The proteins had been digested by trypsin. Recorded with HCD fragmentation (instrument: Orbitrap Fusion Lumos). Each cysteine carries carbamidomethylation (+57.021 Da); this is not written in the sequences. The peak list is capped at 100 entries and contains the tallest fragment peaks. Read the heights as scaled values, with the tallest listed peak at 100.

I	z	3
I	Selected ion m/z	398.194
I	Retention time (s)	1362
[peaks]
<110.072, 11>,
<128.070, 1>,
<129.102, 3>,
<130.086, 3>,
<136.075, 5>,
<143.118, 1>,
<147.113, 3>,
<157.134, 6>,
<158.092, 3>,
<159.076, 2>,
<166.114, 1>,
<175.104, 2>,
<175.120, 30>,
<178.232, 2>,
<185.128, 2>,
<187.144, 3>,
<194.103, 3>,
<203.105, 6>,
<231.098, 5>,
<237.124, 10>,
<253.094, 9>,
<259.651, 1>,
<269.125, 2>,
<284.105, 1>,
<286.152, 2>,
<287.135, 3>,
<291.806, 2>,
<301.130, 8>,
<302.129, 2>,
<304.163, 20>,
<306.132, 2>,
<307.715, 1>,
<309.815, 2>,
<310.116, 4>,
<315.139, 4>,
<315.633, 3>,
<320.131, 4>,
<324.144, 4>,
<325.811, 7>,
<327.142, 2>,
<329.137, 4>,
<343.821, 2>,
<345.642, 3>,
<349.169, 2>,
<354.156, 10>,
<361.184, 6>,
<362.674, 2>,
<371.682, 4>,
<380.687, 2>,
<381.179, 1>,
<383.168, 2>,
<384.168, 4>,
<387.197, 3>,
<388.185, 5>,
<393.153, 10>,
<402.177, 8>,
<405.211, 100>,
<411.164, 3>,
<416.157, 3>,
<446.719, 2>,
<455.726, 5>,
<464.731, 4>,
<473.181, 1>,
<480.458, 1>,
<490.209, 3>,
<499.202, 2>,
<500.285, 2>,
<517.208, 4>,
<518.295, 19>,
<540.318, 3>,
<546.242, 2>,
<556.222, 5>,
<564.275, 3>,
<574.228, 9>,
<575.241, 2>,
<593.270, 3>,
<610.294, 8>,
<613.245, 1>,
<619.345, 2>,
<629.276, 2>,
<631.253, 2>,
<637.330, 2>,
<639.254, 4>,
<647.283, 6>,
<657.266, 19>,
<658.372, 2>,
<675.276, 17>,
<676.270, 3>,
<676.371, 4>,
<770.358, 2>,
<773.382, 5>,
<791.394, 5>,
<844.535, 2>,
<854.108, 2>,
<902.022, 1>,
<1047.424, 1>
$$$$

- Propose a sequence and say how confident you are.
  TYHDGTITER
How sure: 99%

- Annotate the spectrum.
  405.211 (y3); 175.120 (y1); 304.163 (y2); 518.295 (y4); 657.266 (b6-H2O); 675.276 (b6); 110.072 (imm. H); 237.124 (a2); 253.094 (int HD); 574.228 (b5); 301.130 (int YH); 402.177 (b3); 203.105 (int TE-CO); 647.283 (a6); 791.394 (y7); 556.222 (b5-H2O); 136.075 (imm. Y); 773.382 (y7-H2O); 388.185 (y3-NH3); 231.098 (int TE); 455.726 (y8-H2O²⁺); 517.208 (b4); 464.731 (y8²⁺); 329.137 (b6-H2O²⁺); 310.116 (int HDG); 384.168 (b3-H2O); 676.371 (y6); 416.157 (int YHD); 411.164 (int HDGT); 158.092 (y1-NH3); 387.197 (y3-H2O); 287.135 (y2-NH3); 194.103 (y3-H2O²⁺); 770.358 (b7-H2O); 286.152 (y2-H2O); 500.285 (y4-H2O); 499.202 (b4-H2O); 159.076 (int GT); 619.345 (y5); 259.651 (y4²⁺); 473.181 (int YHDG)

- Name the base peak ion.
  m/z 405.211 represents y3, namely the last 3 residues (TER), charge 1+.